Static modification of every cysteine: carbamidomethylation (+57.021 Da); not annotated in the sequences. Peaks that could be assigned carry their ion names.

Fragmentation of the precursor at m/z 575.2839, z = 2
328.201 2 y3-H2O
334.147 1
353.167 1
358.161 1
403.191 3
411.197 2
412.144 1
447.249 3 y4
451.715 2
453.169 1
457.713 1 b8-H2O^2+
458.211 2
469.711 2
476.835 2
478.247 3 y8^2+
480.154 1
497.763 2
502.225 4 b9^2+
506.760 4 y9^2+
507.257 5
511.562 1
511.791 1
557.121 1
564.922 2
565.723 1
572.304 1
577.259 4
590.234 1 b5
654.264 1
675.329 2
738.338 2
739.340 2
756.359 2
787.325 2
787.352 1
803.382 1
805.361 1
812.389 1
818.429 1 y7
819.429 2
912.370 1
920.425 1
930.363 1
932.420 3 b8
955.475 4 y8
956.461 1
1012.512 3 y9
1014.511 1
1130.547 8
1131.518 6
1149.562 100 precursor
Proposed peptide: HGHEELTQAK (good, 90%)
Modifications: none | Formula: C48H76N16O17 | Bond coverage: 7 of 9 | Source protein: Heat shock protein 104 (HSP104, P31539) | Measured neutral mass: 1148.553 Da

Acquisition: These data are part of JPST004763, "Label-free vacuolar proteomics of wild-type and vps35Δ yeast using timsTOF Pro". Sample: Saccharomyces cerevisiae. Isolated vacuoles digested with the iST kit; label-free DDA-PASEF on a timsTOF Pro; searched against UniProt yeast with PEAKS Studio X at 1% FDR. Sample conditions: strain: BY4741; material: isolated vacuoles; genotype: vps35 deletion; time: stationary phase. The protease used was trypsin. Instrument: timsTOF Pro.